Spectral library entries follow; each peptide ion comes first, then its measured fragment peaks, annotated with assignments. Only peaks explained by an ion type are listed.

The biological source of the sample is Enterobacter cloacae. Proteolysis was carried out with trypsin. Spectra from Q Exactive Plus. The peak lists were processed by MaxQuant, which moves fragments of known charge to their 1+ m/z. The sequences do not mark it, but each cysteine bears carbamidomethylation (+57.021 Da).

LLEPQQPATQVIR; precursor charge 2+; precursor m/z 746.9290
157.110:0.02 y1-H2O
158.093:0.03 y1-NH3
175.120:0.25 y1
198.125:0.03 int PQ-CO
199.181:0.21 a2
226.119:0.22 int PQ
227.176:0.20 b2
229.131:0.03 int QQ-CO
257.126:0.04 int QQ
288.204:0.03 y2
354.179:0.27 int PQQ
356.221:0.03 b3
387.273:0.02 y3
392.737:0.01 y7++
398.206:0.02 int QPAT
497.274:0.01 int PATQV
511.792:0.03 y9-H2O++
512.284:0.02 y9-NH3++
515.333:0.04 y4
616.378:0.04 y5
687.420:0.02 y6
767.440:0.01 y7-NH3
784.470:0.94 y7
894.526:0.04 y8-H2O
895.505:0.03 y8-NH3
912.531:0.30 y8
1040.592:0.02 y9
1120.613:0.13 y10-NH3
1137.641:1.00 y10
1248.667:0.02 y11-H2O
1266.673:0.05 y11
Match confidence: near certain